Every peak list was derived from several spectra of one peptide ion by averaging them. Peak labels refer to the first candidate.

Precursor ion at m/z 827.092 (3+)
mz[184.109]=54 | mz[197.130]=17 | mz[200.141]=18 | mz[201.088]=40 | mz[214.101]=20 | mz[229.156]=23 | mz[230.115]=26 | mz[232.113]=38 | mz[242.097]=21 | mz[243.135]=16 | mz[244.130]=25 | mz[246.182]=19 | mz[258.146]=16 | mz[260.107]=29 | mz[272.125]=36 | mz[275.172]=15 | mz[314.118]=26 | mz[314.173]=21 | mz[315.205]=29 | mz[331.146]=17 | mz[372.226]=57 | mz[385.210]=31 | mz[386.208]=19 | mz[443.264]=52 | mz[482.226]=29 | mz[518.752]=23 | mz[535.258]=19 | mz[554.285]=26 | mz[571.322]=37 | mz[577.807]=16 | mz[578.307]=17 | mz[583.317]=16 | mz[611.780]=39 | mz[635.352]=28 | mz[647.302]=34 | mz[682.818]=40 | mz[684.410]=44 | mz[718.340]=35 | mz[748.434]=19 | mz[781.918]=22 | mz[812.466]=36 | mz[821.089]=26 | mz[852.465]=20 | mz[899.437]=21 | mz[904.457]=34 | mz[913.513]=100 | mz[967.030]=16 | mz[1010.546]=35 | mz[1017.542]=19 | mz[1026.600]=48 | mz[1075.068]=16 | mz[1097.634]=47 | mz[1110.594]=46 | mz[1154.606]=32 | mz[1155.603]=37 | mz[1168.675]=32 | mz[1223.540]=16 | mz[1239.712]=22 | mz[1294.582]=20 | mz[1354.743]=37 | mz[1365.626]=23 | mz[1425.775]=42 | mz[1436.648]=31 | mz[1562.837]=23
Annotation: 913.513 (y9) | 372.226 (y4) | 443.264 (y5) | 1026.600 (y10) | 1097.634 (y11) | 1110.594 (y23++) | 684.410 (y7) | 1425.775 (y15) | 682.818 (b14-H2O++) | 201.088 (internal AE) | 611.780 (b12-H2O++) | 232.113 (a2) | 1354.743 (y14) | 571.322 (y6) | 812.466 (y8) | 1010.546 (y21++) | 718.340 (b15-H2O++) | 647.302 (b13-H2O++) | 1168.675 (y12) | 1436.648 (b15-NH3) | 315.205 (y3) | 260.107 (b2) | 230.115 (internal TQ) | 821.089 (prec-H2O+++) | 314.118 (b3-NH3) | 244.130 (internal SGV) | 518.752 (b10-H2O++) | 1365.626 (b14-NH3) | 1562.837 (y16) | 1239.712 (y13) | 781.918 (y16++) | 899.437 (b9-H2O) | 242.097 (b2-H2O) | 1294.582 (b13-NH3) | 200.141 (y2-H2O) | 331.146 (b3) | 967.030 (y20++) | 1223.540 (b12-NH3) | 258.146 (internal GVT) | 1075.068 (y22++)
Match: QMAESGVTLHADAAALTQLQAGPAK - 0.99
PTMs: none
Calculated mass: 2478.2537 Da
Residues whose order the peaks leave open: Q1-M2, G6-L9, P23-K25

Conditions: Sample source (organism): Escherichia coli. Fragmented using HCD.